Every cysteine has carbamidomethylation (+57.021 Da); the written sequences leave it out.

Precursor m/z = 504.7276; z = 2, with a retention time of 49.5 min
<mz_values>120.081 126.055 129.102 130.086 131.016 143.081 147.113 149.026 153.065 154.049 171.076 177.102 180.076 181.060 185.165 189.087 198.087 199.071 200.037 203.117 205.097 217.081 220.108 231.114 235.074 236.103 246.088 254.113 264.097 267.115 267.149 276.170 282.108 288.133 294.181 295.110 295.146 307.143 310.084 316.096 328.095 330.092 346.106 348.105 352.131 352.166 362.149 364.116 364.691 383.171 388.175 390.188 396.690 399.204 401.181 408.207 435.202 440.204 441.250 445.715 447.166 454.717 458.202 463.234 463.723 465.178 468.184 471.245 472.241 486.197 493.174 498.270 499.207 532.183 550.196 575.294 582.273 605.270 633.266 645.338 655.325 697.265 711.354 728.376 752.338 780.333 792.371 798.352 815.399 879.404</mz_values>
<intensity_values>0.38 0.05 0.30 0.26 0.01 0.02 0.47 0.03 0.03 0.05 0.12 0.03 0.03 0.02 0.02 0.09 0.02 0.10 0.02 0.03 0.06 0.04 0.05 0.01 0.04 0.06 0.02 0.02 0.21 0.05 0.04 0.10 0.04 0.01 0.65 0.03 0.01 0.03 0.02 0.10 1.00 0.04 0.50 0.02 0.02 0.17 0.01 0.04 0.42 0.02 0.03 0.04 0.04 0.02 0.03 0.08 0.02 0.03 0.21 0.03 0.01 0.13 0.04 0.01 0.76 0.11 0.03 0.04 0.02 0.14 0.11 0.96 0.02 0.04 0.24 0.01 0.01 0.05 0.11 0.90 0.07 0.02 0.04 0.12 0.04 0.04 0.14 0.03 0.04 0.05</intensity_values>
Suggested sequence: ESM[+15.9949]FGFFK [0.99]
Modifications: oxidation on M3
Elemental formula: C48H65N9O13S
Calculated monoisotopic mass: 1007.4423 Da
Precursor mass error: -1.6 ppm
Matched intensity: 62%
Backbone bonds with an ion: 7 of 7
Protein: Solute carrier family 25 member 48 (SLC25A48, Q6ZT89)
Position in protein: 53-60
Protein's organism: Homo sapiens
Measured neutral mass: 1007.441 Da
Order not shown by the fragments: none
Marked peaks: y4 = 498.270, y5 = 645.338, y2 = 294.181, b3-H2O = 346.106, y1 = 147.113, y6-CH4SO 2+ = 364.691, Imm-F = 120.081, y1-H2O = 129.102, y1-NH3 = 130.086, b5-H2O = 550.196, y3 = 441.250, internal FGF = 352.166, y6 = 792.371, y6-CH4SO = 728.376, b4-H2O = 493.174, y2-H2O = 276.170, b2-H2O = 199.071, a2 = 189.087, y7-CH4SO 2+ = 408.207, internal FG = 205.097, y7 = 879.404, internal M[+15.9949]F-CO = 267.115, y6 2+ = 396.690, internal FF-CO = 267.149, internal SM[+15.9949] = 235.074, b3 = 364.116, b2 = 217.081, y7 2+ = 440.204, internal M[+15.9949]F = 295.110, y6-NH3 2+ = 388.175, internal FG-CO = 177.102, b6-H2O = 697.265, internal M[+15.9949]FG = 352.131, internal FF = 295.146

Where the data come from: The sample material stems from Homo sapiens. Digested with trypsin. Precursors were fragmented using HCD.